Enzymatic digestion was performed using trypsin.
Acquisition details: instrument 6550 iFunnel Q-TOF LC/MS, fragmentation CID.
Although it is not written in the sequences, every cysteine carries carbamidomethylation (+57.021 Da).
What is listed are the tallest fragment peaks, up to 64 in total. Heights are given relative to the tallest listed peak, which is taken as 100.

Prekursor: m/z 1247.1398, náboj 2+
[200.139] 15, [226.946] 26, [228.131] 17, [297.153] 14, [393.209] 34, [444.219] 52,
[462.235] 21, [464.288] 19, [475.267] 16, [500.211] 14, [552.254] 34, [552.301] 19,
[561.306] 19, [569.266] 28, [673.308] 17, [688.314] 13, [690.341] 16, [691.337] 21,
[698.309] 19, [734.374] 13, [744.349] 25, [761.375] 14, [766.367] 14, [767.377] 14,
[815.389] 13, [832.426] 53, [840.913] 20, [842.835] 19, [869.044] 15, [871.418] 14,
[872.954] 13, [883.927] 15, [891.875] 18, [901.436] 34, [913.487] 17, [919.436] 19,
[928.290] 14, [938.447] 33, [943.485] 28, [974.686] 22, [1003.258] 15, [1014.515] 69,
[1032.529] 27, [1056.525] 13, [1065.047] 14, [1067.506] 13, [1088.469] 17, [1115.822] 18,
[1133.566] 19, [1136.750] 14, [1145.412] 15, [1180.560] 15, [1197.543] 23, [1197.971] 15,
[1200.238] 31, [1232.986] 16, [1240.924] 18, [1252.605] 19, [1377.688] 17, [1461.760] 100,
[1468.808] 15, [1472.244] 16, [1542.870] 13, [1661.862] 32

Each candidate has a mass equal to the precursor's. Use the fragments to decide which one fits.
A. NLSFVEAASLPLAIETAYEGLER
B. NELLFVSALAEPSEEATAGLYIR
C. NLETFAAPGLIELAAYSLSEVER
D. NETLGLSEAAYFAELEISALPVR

Which one? A, NLSFVEAASLPLAIETAYEGLER.

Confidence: highly likely
Identified fragments:
- y6, 766.367
- y8, 938.447
- y9, 1067.506
- y10, 1180.560
- y13, 1461.760
- y15, 1661.862
- y21++, 1133.566
- b2, 228.131
- b4, 462.235
- b5, 561.306
- b6, 690.341
- b7, 761.375
- b8, 832.426
- b9, 919.436
- b10, 1032.529
- b3-H2O, 297.153
- b4-H2O, 444.219
- b6-NH3, 673.308
- b7-NH3, 744.349
- b8-NH3, 815.389
- b9-H2O, 901.436
- b10-H2O, 1014.515
- a2, 200.139